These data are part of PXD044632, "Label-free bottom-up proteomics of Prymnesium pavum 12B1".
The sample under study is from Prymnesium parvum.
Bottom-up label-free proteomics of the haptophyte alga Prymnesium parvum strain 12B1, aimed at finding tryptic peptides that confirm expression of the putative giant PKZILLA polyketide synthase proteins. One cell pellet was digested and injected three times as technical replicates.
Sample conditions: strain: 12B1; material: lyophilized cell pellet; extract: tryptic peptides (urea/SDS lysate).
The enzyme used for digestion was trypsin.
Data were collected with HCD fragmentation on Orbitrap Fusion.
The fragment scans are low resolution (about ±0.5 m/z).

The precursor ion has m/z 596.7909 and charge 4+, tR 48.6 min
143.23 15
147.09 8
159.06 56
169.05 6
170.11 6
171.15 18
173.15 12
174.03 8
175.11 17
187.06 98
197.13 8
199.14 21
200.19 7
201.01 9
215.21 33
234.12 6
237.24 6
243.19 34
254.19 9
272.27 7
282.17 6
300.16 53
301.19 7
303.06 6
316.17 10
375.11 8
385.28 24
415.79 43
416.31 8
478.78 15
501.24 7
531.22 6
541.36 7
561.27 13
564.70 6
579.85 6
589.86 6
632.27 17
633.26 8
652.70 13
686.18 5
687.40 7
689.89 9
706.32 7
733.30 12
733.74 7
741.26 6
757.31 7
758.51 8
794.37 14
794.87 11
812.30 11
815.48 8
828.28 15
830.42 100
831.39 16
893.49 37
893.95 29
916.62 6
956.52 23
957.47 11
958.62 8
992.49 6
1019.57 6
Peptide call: GELEGLPTGEKDEAKPTAGEAER, probability 99%
PTMs: none; Elemental formula: C99H162N28O40; Calculated monoisotopic mass: 2383.1503 Da; Intensity explained: 56%; Bond coverage: 12 of 22; Protein's organism: Prymnesium parvum; Observed mass: 2383.134 Da
Fragment annotation: a2 159.06, b2-H2O 169.05, y1 175.11, b2 187.06, b4^2+ 215.21, b3-H2O 282.17, b3 300.16, y3 375.11, y8^2+ 415.79, y5 561.27, y11^2+ 579.85, y6 632.27, y6 isotope 633.26, y19^3+ 652.70, y7 733.30, y15^2+ 794.37, y8-H2O 812.30, y8 830.42, y8 isotope 831.39, y17^2+ 893.49